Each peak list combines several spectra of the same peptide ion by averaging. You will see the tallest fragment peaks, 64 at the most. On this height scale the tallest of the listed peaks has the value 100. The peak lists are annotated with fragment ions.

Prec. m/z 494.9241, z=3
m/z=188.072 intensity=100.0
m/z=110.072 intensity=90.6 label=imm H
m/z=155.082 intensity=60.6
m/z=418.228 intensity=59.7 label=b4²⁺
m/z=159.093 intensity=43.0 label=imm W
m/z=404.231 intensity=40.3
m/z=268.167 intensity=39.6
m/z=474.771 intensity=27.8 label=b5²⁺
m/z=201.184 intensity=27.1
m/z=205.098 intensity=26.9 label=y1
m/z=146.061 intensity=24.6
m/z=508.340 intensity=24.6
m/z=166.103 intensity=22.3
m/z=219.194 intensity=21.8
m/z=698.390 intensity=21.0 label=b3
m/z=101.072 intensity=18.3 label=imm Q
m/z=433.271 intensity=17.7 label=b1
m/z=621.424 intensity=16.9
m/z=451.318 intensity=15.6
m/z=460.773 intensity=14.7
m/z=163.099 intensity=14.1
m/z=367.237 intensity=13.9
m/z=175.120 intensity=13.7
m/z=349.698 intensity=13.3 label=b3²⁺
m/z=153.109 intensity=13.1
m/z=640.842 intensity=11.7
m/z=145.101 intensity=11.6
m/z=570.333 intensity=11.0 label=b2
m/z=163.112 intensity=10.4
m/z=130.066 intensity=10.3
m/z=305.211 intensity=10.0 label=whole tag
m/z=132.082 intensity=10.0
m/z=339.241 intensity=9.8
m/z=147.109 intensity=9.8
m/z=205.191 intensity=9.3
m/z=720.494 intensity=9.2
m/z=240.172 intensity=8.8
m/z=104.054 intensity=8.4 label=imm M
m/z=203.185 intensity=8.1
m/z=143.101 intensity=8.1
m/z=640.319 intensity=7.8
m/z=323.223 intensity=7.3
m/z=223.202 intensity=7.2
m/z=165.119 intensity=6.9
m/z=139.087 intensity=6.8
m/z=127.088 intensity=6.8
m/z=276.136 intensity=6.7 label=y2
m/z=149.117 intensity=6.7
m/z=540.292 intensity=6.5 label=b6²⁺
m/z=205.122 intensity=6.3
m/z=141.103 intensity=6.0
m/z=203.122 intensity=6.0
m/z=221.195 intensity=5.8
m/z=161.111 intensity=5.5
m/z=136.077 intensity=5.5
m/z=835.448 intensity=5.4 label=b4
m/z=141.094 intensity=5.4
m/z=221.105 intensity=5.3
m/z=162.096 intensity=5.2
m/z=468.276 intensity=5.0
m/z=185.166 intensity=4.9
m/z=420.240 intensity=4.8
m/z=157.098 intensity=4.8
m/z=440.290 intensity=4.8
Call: (itraq8)-QHQHLMQAW
Probability correct: 99%
Modifications: an iTRAQ 8-plex tag on the N-terminus
Calculated mass: 1481.7505 Da
Intensity explained: 34%
From protein: Arginine--tRNA ligase (argS, P11875)
Position in protein: 341-349

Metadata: Source species: Escherichia coli. These are HCD spectra.